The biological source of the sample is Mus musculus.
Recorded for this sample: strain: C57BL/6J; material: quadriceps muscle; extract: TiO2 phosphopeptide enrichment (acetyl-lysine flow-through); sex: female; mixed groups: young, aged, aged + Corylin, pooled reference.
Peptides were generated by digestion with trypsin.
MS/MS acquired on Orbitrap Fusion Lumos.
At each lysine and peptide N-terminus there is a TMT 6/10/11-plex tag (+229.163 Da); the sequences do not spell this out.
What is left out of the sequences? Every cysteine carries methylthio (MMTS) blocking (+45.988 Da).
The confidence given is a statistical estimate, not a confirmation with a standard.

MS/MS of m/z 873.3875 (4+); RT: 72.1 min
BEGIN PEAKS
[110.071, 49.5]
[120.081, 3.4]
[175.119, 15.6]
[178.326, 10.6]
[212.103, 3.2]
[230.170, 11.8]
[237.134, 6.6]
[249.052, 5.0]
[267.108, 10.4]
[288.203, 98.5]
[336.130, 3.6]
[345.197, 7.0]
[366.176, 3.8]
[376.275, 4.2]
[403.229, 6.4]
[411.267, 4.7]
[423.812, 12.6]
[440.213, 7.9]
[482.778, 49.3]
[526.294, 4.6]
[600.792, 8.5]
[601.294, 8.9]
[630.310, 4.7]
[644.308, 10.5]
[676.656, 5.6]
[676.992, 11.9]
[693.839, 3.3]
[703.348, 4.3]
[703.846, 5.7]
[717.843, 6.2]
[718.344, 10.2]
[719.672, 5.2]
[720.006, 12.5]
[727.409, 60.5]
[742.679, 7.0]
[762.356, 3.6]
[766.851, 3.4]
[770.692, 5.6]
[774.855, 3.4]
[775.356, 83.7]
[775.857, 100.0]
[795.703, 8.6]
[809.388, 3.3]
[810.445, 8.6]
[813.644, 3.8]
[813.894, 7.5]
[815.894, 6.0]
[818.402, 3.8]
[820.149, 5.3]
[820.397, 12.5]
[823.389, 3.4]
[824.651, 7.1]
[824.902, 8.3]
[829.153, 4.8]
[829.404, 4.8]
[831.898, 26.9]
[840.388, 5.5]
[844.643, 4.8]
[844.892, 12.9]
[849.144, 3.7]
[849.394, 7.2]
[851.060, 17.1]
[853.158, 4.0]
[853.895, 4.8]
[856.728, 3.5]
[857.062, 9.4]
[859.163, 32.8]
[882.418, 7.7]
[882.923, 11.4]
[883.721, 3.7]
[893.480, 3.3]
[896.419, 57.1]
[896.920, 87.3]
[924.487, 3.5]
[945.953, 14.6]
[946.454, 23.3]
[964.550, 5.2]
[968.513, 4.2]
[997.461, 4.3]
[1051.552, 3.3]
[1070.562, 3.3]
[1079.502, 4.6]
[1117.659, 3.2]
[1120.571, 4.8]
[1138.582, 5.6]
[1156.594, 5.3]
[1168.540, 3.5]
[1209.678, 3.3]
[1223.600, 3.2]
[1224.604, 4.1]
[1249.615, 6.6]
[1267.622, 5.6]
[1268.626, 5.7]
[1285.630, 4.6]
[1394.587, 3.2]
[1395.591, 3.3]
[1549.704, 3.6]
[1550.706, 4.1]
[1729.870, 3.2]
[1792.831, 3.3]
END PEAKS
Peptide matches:
  DKFDSCSFDLEVHES(ph)TGTT(ph)PNIDIR	weak
  DKFDSCSFDLEVHEST(ph)GTT(ph)PNIDIR	very weak
Species: Mus musculus
Neutral mass: 3489.521 Da
Identified fragments for the first candidate: {"immonium H": 110.071, "immonium F": 120.081, "y(1)+": 175.119, "internal-PN": 212.103, "intact tag": 230.170, "internal-VH": 237.134, "internal-HE": 267.108, "y(2)+": 288.203, "b(1)+": 345.197, "internal-EVH": 366.176, "y(3)+": 403.229, "internal-PNID": 440.213, "b(4)++": 482.778, "b(5)++": 526.294, "b(6)++": 600.792, "b(6)++ 13C": 601.294, "b(7)++": 644.308, "b(13)+++": 676.656, "b(13)+++ 13C": 676.992, "b(8)++": 717.843, "b(8)++ 13C": 718.344, "b(14)+++": 719.672, "b(14)+++ 13C": 720.006, "y(6)+": 727.409, "b(9)++": 775.356, "b(9)++ 13C": 775.857, "y(7)-H3PO4+": 810.445, "b(10)-NH3++": 823.389, "b(10)++": 831.898, "b(11)++": 896.419, "b(11)++ 13C": 896.920, "b(12)++": 945.953, "b(12)++ 13C": 946.454, "b(4)+": 964.550, "y(9)-H3PO4+": 968.513, "b(9)+": 1549.704, "b(9)+ 13C": 1550.706}